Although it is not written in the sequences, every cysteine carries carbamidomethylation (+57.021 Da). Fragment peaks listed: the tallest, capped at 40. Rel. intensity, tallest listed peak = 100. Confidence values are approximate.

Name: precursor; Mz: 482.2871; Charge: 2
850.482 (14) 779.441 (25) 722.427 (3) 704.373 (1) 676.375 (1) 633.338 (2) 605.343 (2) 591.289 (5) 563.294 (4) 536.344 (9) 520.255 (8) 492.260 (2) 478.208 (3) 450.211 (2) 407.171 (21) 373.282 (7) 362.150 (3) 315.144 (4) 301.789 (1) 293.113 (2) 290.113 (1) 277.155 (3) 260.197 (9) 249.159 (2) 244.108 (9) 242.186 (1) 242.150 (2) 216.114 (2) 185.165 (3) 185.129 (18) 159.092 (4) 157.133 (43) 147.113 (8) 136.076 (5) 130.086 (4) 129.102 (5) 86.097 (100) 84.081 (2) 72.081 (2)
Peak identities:
ion	m/z
y1 +K	147.113
y2 +L	260.197
y3 +L	373.282
y4 +Y	536.344
y5 +W	722.427
y6 +G	779.441
y7 +A	850.482
b2 +LA	185.129
b3 +G	242.150
b5 +WY	591.289
b6 +L	704.373
y1-H2O	129.102
y1-NH3	130.086
y2-H2O	242.186
a2	157.133
a5	563.294
int GW-CO	216.114
int GW	244.108
int YL-CO	249.159
int YL	277.155
int AGW	315.144
int GWY	407.171
int AGWY	478.208
int GWYL	520.255
immonium K-NH3	84.081
immonium L/I	86.097
immonium Y	136.076
immonium W	159.092
Top hit: LAGWYLLK
Confidence in the match: firm
Modified residues: none; Backbone bonds with an ion: 7 of 7; From protein: Beta-glucosidase cel3A (SMACR_05638, A0A8S8ZIP8); Protein positions: 318-325; Taxon: Sordaria macrospora; Neutral mass: 962.560 Da; Residues the ladder does not order: none

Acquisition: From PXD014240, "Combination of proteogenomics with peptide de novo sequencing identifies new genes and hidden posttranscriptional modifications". The specimen is from Sordaria macrospora. Conditions of this sample: strain: R19027 (wild type); genotype: wild type; genome: PRJNA391581; material: mycelium; time: 7 days; medium: BMM liquid medium; method: trypsin digestion, pH 8. Proteins were digested with trypsin.